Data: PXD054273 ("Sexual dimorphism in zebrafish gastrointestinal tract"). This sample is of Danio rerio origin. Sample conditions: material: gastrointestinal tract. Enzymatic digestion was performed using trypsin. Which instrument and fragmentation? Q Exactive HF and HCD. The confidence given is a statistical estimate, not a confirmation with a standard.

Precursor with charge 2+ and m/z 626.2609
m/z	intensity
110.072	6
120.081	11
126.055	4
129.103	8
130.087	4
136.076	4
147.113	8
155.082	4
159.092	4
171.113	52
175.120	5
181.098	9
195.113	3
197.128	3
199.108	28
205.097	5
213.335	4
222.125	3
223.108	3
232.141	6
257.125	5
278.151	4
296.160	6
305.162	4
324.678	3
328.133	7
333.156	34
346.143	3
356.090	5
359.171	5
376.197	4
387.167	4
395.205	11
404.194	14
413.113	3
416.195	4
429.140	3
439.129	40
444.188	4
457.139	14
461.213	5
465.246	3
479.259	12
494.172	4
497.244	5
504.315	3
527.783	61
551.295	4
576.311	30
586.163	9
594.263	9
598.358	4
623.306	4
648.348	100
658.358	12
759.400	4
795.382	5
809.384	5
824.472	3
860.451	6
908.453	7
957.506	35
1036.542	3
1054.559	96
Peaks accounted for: 648.348 -> y6; 439.129 -> b4-H2O; 457.139 -> b4; 395.205 -> y3; 594.263 -> prec-CH4SO++; 586.163 -> b5-H2O; 328.133 -> internal-PTM(+15.99)-H2O; 232.141 -> y2; 497.244 -> y9++; 356.090 -> b3; 795.382 -> y7; 175.120 -> y1; 551.295 -> y5; 136.076 -> imm Y; 346.143 -> internal-PTM(+15.99); 465.246 -> y9-CH4SO++; 324.678 -> y6++
Putative peptide: C(+39.99)DPTM(+15.99)PGVYGR
Conf.: 75%
Other contenders: something else (prob. 25%)
Measured neutral mass: 1250.507 Da